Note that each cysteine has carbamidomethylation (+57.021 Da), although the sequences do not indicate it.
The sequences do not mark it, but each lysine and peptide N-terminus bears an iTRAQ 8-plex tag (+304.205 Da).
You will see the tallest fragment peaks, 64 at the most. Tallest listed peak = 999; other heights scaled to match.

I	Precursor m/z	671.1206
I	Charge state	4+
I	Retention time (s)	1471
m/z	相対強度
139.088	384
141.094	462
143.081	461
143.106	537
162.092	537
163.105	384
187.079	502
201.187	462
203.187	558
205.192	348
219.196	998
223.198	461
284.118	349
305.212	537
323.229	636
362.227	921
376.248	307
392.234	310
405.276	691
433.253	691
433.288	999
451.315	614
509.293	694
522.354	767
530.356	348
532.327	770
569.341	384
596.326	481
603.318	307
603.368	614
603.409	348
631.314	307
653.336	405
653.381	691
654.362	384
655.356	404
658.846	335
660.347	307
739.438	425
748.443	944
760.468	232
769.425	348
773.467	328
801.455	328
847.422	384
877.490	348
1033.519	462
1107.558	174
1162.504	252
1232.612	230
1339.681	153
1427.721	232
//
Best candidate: GAVAEDGEEPKIEPEAK
Certainty: very strong, 99%
PTMs: only the fixed ones
Formula: C96[13C]21H193N28[15N]3O39
Monoisotopic mass: 2680.4688 Da
Error: -5.8 ppm
Intensity explained: 29%
Cleavages seen: 9 of 16
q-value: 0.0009
Protein: DNA-(apurinic or apyrimidinic site) endonuclease (APEX1, A0ABI7XEN7)
Protein positions: 122-138
Protein's organism: Felis catus
Neutral mass: 2680.453 Da
Fragment assignments:
451.315 → y1
522.354 → y2
748.443 → y4
877.490 → y5
760.468 → y8^2
362.227 → b1
532.327 → b3
603.368 → b4
1033.519 → b8
1107.558 → b16-NH3^2
405.276 → a2
305.212 → cleaved tag

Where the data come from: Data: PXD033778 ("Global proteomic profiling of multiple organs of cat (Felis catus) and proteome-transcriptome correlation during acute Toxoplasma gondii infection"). Origin (species): Felis catus. Conditions of this sample: time: 7 days post-infection. Proteolysis: trypsin. Acquisition instrument: TripleTOF 5600.